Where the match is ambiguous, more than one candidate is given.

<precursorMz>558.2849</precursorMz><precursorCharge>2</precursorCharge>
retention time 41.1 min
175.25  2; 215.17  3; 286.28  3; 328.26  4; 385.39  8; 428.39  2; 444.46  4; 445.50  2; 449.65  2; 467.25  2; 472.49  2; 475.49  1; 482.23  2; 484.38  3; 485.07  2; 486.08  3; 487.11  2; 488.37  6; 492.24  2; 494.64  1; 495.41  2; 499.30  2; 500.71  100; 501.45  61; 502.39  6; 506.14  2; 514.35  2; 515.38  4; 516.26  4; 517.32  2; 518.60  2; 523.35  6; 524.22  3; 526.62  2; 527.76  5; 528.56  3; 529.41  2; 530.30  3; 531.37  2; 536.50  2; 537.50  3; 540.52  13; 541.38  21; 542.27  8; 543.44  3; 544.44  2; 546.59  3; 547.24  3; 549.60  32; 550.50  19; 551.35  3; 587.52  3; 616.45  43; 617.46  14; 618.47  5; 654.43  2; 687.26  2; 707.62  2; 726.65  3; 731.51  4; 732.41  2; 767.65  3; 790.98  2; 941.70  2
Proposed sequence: DLRDPAVC[Propionamide]R (confidence 0.90)
Modifications: propionamide on C8
Calculated monoisotopic mass: 1114.5553 Da
Precursor mass error: -0.1 ppm
Matched intensity: 46%
Bonds covered: 5 of 8
Protein's organism: Homo sapiens
Residues the ladder does not order: D1-L2, P5-V7
Peak assignments: 175.25: y1 | 616.45: y5 | 731.51: y6 | 444.46: y7++ | 385.39: b3 | 767.65: b7 | 941.70: b8 | 500.71: y8++ or b4 | 549.60: prec-H2O++ | 617.46: y5 isotope | 732.41: y6 isotope

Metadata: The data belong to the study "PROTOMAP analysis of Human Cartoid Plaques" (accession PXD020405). Organism(s): Homo sapiens. The study compares the proteome of ruptured (ulcerated) regions of human carotid atherosclerotic plaques with stable plaque tissue from the same specimens, using the PROTOMAP approach. Recorded for this sample: material: carotid atherosclerotic plaque tissue; clinical group: carotid atherosclerosis; method: SDS-PAGE in-gel tryptic digest, label-free LC-MS/MS; fraction: gel band 2. Digestion was done with trypsin. Which fragmentation method? CID. Expect fragment mass errors of up to 0.5 m/z.